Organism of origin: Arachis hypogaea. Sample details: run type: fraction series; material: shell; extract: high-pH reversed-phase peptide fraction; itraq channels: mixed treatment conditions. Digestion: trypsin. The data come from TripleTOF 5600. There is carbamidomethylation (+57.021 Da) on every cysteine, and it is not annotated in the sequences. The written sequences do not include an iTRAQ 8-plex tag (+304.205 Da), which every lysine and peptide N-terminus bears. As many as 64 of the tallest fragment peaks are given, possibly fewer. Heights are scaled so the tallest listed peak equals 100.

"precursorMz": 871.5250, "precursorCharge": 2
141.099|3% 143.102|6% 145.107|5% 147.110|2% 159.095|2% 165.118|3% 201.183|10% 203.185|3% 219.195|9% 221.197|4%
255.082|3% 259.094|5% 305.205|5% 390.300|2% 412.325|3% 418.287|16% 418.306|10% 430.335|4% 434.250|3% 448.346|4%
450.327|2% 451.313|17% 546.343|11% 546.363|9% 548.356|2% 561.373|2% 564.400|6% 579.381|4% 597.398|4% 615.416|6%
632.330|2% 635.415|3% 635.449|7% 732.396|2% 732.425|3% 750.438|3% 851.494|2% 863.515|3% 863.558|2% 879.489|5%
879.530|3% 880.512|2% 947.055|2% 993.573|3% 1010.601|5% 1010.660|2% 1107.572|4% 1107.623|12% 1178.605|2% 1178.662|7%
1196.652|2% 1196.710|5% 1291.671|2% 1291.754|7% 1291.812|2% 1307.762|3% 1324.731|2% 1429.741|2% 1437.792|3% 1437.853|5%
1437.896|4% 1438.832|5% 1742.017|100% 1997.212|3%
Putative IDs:
#1 LQWFLDAIK	0.99
Modifications: only the fixed ones
Error: -1.9 ppm
Share of listed intensity explained: 28%
Cleavages seen: 7 of 8
Fragment matches: 451.313 y1; 564.400 y2; 635.449 y3; 863.558 y5; 1010.601 y6; 1196.710 y7; 1324.731 y8; 418.306 b1; 546.363 b2; 732.425 b3; 879.489 b4; 1107.623 b6; 1178.662 b7; 1291.754 b8; 993.573 y6-NH3; 1307.762 y8-NH3; 390.300 a1; 159.095 immonium W